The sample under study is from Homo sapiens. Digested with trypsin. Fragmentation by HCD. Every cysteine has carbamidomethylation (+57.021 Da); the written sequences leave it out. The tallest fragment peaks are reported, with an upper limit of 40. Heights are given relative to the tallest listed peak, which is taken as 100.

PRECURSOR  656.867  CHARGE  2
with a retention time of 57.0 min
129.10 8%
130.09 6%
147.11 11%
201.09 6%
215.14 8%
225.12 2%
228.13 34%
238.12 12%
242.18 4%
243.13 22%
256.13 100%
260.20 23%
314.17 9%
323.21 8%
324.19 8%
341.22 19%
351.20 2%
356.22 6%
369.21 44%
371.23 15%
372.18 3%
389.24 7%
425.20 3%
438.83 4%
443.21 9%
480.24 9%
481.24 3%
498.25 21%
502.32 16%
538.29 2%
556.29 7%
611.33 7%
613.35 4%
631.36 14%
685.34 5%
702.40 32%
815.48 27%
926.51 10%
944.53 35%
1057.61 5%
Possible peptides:
1. (+42.01)-NVLELAELELK (prob. 0.55)
2. (+42.01)-NLVELAELELK (prob. 0.20)
3. none of these (prob. 0.25)
The order of two neighbouring residues is in doubt.
Observed mass: 1311.719 Da
Identified fragments, assuming the first: b2 = 256.13, b3 = 369.21, y8 = 944.53, a2 = 228.13, y6 = 702.40, y7 = 815.48, y2 = 260.20, internal LE = 243.13, b4 = 498.25, a3 = 341.22, y4 = 502.32, y3-18 = 371.23, y5 = 631.36, b2-18 = 238.12, y1 = 147.11, y8-18 = 926.51, internal ELAE = 443.21, b4-18 = 480.24, internal ELA = 314.17, internal LE-28 = 215.14, y1-18 = 129.10, y3 = 389.24, b5 = 611.33, internal AE = 201.09, internal LEL = 356.22, y1-17 = 130.09, y9 = 1057.61, y2-18 = 242.18, y5-18 = 613.35, internal ELE = 372.18, internal LE-18 = 225.12, b3-18 = 351.20